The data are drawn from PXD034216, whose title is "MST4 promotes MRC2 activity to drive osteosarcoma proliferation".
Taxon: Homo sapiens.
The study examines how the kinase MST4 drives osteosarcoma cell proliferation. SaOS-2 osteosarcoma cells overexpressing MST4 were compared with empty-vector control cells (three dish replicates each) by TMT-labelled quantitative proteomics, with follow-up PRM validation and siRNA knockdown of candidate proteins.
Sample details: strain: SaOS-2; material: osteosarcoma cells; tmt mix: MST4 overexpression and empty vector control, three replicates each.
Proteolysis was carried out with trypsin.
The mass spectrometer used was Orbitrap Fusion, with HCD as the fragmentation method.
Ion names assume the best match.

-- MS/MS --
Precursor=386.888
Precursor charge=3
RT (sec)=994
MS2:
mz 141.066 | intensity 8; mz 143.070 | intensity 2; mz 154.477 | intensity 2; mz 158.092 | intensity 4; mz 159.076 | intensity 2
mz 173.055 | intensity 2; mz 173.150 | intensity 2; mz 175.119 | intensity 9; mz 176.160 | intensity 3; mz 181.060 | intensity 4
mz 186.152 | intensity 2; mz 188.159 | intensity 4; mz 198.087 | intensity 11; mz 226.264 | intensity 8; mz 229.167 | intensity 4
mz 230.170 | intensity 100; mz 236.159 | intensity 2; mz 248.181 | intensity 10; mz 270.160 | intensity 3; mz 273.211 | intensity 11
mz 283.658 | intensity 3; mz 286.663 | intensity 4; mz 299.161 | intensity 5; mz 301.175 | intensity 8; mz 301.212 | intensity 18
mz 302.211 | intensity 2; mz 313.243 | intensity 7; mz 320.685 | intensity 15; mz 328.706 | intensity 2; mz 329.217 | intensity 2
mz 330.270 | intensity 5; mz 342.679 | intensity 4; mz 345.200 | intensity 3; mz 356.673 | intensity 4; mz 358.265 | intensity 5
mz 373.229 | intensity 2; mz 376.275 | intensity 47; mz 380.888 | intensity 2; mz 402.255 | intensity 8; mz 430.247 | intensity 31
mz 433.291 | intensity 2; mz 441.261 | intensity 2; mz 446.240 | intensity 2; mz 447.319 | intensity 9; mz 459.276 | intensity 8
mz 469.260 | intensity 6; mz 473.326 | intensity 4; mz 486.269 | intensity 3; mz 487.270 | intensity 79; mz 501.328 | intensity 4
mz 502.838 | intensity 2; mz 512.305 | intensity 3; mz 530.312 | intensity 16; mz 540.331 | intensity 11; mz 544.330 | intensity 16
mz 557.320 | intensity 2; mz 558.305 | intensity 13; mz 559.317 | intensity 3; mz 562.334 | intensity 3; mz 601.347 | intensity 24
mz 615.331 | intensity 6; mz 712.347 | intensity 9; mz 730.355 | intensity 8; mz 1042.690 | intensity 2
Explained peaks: 376.275 y1, 447.319 y2, 544.330 y3, 601.347 y4, 301.175 y4^2, 301.212 b1, 430.247 b2, 487.270 b3, 558.305 b4, 615.331 b5, 712.347 b6, 358.265 y1-H2O, 469.260 b3-H2O, 273.211 a1, 402.255 a2, 459.276 a3, 530.312 a4, 380.888 precursor-H2O^3, 230.170 tag ion
ID: [+229.1629]-AEGAGD[-18.0106]AK[+229.1629]
Estimated probability: 90%
Modifications: a TMT 6/10/11-plex tag on the N-terminus, dehydration on D6 and a TMT 6/10/11-plex tag on K8 | Calculated monoisotopic mass: 1157.6446 Da | Intensity explained: 69% | Bonds covered: 7 of 7 | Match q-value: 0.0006 | From protein: Non-histone chromosomal protein HMG-17 (HMGN2, P05204) | Residues: 83-90 | Organism: Homo sapiens | Observed mass: 1157.642 Da | Order taken from the database: none